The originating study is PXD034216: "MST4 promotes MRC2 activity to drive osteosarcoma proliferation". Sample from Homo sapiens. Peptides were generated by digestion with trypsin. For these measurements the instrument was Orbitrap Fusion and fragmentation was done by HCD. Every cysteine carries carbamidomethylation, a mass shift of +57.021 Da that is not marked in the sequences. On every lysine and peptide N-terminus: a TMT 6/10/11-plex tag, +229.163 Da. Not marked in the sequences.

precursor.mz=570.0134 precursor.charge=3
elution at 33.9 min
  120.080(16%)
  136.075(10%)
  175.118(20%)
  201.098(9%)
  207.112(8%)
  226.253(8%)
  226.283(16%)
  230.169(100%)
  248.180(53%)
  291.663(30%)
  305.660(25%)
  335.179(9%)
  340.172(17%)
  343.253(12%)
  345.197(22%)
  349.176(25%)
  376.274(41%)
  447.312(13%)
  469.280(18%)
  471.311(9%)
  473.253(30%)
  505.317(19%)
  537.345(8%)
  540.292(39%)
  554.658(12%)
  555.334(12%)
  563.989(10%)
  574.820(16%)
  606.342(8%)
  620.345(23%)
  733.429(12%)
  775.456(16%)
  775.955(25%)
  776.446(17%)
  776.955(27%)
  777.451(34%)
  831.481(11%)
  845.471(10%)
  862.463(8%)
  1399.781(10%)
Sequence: MKTEAELAK (strong)
Bond coverage: 3 of 8
Measured neutral mass: 1707.018 Da
Order taken from the database: M1-E6
Peaks accounted for:
230.17	cleaved tag
376.27	y1
447.31	y2
574.82	b6++